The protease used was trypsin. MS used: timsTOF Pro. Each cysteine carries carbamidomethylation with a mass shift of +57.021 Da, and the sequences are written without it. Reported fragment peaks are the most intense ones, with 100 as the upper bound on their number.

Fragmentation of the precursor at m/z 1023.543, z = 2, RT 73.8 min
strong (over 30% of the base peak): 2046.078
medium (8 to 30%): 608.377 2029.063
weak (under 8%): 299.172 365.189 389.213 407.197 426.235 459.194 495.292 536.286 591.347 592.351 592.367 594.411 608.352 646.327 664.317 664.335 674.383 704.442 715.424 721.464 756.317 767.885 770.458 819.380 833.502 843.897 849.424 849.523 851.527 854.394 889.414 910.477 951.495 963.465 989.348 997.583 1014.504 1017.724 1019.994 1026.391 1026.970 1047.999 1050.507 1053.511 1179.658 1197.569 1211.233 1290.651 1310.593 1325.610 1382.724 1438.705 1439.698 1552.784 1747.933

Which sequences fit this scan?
{"LNAPVIIQFSNGGAQFNAGK": 0.99}

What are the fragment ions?
299.17: b3 | 389.21: y4 | 495.29: b5 | 536.29: y5 | 591.35: b6-NH3 | 608.38: b6 | 664.34: y6 | 704.44: b7-NH3 | 721.46: b7 | 767.89: y15-NH3^2 | 849.42: y9 | 849.52: b8 | 963.47: y10 | 1050.51: y11 | 1179.66: b11-H2O | 1197.57: y12 | 1325.61: y13 | 1382.72: b14 | 1438.71: y14 | 1439.70: y14+i | 1747.93: y17 | 2046.08: prec

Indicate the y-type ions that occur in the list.
y4, y5, y6, y9, y10, y11, y12, y13, y14 and y17.

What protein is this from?
Fructose-bisphosphate aldolase (BKM63_08310, A0A1J7CMQ0), residues 50 to 69; it is shared, with other genes numbering 1.

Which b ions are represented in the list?
b3, b5, b6, b7, b8 and b14.